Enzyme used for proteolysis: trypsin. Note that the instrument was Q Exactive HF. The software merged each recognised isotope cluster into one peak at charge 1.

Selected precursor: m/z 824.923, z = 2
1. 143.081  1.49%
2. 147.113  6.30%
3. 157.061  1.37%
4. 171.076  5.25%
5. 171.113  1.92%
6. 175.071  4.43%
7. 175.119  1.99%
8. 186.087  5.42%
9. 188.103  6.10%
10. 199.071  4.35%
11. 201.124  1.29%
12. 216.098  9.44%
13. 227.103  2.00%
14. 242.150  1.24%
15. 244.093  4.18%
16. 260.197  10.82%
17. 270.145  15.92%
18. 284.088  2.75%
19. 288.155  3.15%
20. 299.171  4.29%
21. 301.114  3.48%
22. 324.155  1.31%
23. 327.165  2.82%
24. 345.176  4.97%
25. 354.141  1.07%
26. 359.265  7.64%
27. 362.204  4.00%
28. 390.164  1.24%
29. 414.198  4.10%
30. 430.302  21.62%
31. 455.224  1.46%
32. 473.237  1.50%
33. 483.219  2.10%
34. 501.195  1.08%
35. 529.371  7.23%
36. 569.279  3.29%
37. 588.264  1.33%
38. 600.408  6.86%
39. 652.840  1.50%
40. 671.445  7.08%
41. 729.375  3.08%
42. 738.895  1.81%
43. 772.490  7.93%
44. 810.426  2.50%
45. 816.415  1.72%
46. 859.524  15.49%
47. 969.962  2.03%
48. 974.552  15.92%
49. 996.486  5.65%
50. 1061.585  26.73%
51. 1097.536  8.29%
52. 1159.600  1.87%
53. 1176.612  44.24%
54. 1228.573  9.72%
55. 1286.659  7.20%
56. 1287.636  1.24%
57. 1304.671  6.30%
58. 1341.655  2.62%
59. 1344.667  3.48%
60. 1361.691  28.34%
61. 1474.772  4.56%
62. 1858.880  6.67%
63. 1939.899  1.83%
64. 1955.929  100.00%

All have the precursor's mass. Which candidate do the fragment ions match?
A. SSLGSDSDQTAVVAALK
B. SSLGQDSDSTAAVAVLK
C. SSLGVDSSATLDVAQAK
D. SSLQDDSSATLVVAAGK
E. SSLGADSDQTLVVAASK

SSLGQDSDSTAAVAVLK, labeled B.

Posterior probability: 99%
Labelled peaks: {"y1 +K": 147.113, "y2 +L": 260.197, "y3 +V": 359.265, "y4 +A": 430.302, "y5 +V": 529.371, "y6 +A": 600.408, "y7 +A": 671.445, "y8 +T": 772.490, "y9 +S": 859.524, "y10 +D": 974.552, "y11 +S": 1061.585, "y12 +D": 1176.612, "y13 +Q": 1304.671, "y13^2": 652.840, "y14 +G": 1361.691, "y15 +L": 1474.772, "b2 +SS": 175.071, "b3 +L": 288.155, "b4 +G": 345.176, "b5 +Q": 473.237, "b6 +D": 588.264, "y13-H2O": 1286.659, "y13-NH3": 1287.636, "y14-NH3": 1344.667, "y15-NH3^2": 729.375, "b2-H2O": 157.061, "b3-H2O": 270.145, "b4-H2O": 327.165, "b5-H2O": 455.224, "precursor-NH3^2": 816.415, "internal AA": 143.081, "internal LG": 171.113, "internal GQ": 186.087, "internal SL": 201.124, "internal QD-CO": 216.098, "internal AAV": 242.150, "internal QD": 244.093, "internal LGQ": 299.171, "internal GQD": 301.114, "internal LGQD": 414.198}